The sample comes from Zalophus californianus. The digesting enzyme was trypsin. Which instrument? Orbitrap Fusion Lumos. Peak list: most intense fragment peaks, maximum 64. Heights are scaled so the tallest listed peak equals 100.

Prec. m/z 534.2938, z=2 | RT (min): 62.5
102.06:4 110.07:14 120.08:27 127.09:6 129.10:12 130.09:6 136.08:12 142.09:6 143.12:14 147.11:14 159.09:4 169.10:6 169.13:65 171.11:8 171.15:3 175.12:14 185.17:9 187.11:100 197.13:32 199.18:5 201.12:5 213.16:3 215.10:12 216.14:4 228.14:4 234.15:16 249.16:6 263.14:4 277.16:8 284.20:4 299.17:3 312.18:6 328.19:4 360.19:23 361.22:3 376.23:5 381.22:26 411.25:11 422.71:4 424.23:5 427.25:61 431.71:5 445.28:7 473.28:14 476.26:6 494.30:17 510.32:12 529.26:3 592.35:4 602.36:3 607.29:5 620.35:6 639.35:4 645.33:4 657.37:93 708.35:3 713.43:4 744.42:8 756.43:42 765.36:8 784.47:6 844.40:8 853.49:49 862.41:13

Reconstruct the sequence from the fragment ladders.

For precursor m/z 534.2938 and charge 2+: neutral mass 1066.573 Da.

y series, read from the C-terminus, beginning at water plus a proton (19.018):
y1 147.11: +128.09 = K
y2 234.15: +87.04 = S
y3 381.22: +147.07 = F
y4 494.30: +113.08 = L/I
y5 657.37: +163.07 = Y
y6 756.43: +99.06 = V
y7 853.49: +97.06 = P
From the last y ion to the intact peptide (MH+): 214.09 = possibly D + V (order not shown)

The steps fix [gap 214.09]PVYLFSK, where a mass stands for residues that they leave open. L is written for L/I.

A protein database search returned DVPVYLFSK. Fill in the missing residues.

DV weighs 214.095, for the gap of 214.09.
Total: 1066.570 Da calculated, 1066.573 Da from the precursor.

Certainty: high
Ions assigned:
120.08 imm(F)
129.10 y1-18
130.09 y1-17
136.08 imm(Y)
147.11 y1
169.13 int. VP-28
187.11 a2
197.13 int. VP
215.10 b2
216.14 y2-18
234.15 y2
249.16 int. YL-28
263.14 int. VY
277.16 int. YL
360.19 int. PVY
376.23 int. VYL
381.22 y3
424.23 int. YLF
427.25 y7^2+
473.28 int. PVYL
494.30 y4
620.35 int. PVYLF
639.35 y5-18
657.37 y5
756.43 y6
853.49 y7
Likely co-fragmented peptide: AVLVDLEPGTMDSVR (3+, m/z 534.61): b2 171.11, y1 175.12, b3 284.20, y3 361.22, y5 607.29, y7 765.36, y8 862.41